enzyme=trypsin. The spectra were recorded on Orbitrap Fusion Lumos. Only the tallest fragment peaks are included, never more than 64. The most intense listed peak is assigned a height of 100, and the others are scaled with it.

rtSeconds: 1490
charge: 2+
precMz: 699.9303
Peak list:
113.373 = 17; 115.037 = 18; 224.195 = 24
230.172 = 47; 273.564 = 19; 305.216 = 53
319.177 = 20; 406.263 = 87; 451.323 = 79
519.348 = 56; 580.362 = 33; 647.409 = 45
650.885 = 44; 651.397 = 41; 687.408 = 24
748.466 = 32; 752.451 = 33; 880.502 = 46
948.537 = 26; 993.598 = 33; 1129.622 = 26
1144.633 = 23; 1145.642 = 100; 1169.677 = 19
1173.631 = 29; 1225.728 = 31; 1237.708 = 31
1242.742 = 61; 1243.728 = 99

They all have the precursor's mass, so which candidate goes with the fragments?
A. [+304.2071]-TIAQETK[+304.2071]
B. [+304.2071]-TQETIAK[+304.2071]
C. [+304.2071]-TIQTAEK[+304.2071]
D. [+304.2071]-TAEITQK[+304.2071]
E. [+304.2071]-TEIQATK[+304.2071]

The peptide is [+304.2071]-TIQTAEK[+304.2071] (C). The counts of b and y ions that match are 6 for A, 4 for B, 11 for C, 4 for D and 4 for E.

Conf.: very strong, 99%
Peak labels: b1 406.263 | y1 451.323 | b2 519.348 | tag ion 305.216 | y5 880.502 | b3 647.409 | y3 651.397 | y4 752.451 | y6 993.598 | y2 580.362 | b4 748.466 | b6 948.537